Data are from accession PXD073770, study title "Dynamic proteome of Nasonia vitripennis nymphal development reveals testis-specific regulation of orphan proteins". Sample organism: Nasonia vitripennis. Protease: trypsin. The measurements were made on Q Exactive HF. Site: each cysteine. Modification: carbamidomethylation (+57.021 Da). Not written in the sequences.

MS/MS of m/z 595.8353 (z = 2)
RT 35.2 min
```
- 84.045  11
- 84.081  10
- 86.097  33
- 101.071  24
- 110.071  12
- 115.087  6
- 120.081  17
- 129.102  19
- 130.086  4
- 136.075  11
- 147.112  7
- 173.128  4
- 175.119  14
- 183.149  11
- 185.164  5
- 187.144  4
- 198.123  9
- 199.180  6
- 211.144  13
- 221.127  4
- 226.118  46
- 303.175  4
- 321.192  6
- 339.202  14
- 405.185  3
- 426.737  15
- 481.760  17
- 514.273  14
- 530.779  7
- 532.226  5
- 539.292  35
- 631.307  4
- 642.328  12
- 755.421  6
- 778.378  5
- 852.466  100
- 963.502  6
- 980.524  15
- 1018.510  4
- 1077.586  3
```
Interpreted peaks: 84.045 -> immonium Q-NH3, 86.097 -> immonium L/I, 101.071 -> immonium Q, 175.119 -> y1, 183.149 -> a2, 198.123 -> internal PQ-CO, 211.144 -> b2, 226.118 -> internal PQ, 303.175 -> y2, 321.192 -> b3-H2O, 339.202 -> b3, 426.737 -> y8^2, 514.273 -> y5, 530.779 -> y10-NH3^2, 539.292 -> y10^2, 642.328 -> y6, 755.421 -> y7, 852.466 -> y8, 963.502 -> y9-NH3, 980.524 -> y9, 1077.586 -> y10
Matches:
#1 IPQPLQGGPQR: 99%
Theoretical neutral mass: 1189.6568 Da | Share of listed intensity explained: 73% | Backbone bonds with an ion: 8 of 10 | Observed mass: 1189.656 Da | Order taken from the database: G7-P9